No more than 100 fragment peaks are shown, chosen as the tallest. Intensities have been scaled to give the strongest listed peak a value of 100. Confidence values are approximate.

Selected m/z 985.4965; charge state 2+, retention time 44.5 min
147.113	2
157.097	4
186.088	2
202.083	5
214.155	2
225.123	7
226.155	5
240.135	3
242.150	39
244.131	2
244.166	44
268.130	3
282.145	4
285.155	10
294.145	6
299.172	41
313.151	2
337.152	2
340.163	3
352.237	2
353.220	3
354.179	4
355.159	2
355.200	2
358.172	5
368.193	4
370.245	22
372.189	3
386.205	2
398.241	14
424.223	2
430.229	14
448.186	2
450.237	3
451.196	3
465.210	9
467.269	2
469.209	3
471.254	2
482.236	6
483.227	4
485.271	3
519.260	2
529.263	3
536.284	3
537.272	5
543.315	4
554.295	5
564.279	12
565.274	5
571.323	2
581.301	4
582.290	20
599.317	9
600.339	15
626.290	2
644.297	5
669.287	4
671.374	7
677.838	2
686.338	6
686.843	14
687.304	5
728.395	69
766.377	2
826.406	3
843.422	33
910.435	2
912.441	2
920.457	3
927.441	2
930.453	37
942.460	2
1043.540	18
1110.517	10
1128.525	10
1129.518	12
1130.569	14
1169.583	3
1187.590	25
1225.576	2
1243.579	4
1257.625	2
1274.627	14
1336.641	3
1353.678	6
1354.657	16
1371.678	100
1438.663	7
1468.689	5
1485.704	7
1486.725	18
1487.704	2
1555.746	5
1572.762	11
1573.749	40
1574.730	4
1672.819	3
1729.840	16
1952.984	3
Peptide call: LQGVSNPSGSLSN(+0.98)GAGLGEPK
Estimated probability: 0.99
Modifications: deamidation on N13 | Formula: C82H136N24O32 | Monoisotopic mass: 1968.9752 Da | Precursor error: +1.6 ppm | Intensity explained: 70% | From protein: Glucoamylase (SMACR_06215, A0A8S8ZMJ2) | Location: 160-180 | Order not fixed by the main ion series: L1-Q2, G18-E19
Fragment ions: 147.113 (y1); 157.097 (internal-GV); 186.088 (internal-QG); 202.083 (internal-SN); 214.155 (a2); 225.123 (b2-NH3); 226.155 (y2-H2O); 242.150 (b2); 244.131 (internal-GVS); 244.166 (y2); 282.145 (b3-NH3); 285.155 (internal-QGV); 299.172 (b3); 355.200 (y3-H2O); 358.172 (internal-GVSN); 370.245 (a4); 372.189 (internal-QGVS); 398.241 (b4); 430.229 (y4); 485.271 (b5); 529.263 (internal-PSGSLS); 543.315 (y5); 571.323 (a6); 581.301 (b6-H2O); 582.290 (b6-NH3); 599.317 (b6); 600.339 (y6); 671.374 (y7); 686.338 (y15^2); 728.395 (y8); 766.377 (b8-NH3); 843.422 (y9); 910.435 (b10-NH3); 912.441 (y10-H2O); 930.453 (y10); 1043.540 (y11); 1130.569 (y12); 1169.583 (y13-H2O); 1187.590 (y13); 1225.576 (b13-NH3); 1274.627 (y14); 1353.678 (y15-H2O); 1354.657 (y15-NH3); 1371.678 (y15); 1468.689 (y16-NH3); 1485.704 (y16); 1572.762 (y17)

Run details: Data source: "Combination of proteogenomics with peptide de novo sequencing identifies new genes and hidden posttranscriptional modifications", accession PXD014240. The sample was prepared from Sordaria macrospora. Experimental condition: strain: R19027 (wild type); genotype: wild type; genome: PRJNA391581; material: mycelium; time: 7 days; medium: BMM liquid medium; method: trypsin digestion, pH 8. Protease: trypsin.